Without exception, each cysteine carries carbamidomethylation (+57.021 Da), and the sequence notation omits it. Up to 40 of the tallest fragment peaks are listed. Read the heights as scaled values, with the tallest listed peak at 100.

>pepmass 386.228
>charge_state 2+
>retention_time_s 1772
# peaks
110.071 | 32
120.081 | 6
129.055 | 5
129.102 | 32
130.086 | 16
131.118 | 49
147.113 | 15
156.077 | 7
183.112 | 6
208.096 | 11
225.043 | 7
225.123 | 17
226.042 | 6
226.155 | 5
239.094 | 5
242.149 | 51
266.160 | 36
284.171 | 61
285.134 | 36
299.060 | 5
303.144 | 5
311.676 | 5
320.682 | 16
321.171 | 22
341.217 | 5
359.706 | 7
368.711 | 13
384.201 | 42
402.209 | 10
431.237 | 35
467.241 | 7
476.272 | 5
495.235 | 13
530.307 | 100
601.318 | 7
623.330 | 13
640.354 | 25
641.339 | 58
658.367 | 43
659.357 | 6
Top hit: LQVFHK [almost certain]
Modified residues: none | Formula: C37H58N10O8 | Intensity explained: 72% | Backbone bonds with an ion: 5 of 5 | Source protein: Arginyl-tRNA--protein transferase 1 (ATE1, O95260) | Position in protein: 471-476 | Organism: Homo sapiens | Precursor neutral mass: 770.441 Da
Interpreted peaks:
y(4): 530.307
y(2): 284.171
y(5)-NH3: 641.339
b(2): 242.149
y(5): 658.367
int VFH: 384.201
y(2)-H2O: 266.160
int FH: 285.134
y(3): 431.237
y(1)-H2O: 129.102
immonium H: 110.071
y(5)-NH3 2+: 321.171
b(2)-NH3: 225.123
y(1)-NH3: 130.086
y(1): 147.113
immonium F: 120.081
b(3): 341.217

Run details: The sample was taken from Homo sapiens. Peptides were generated by digestion with trypsin. Fragment ions were generated by HCD.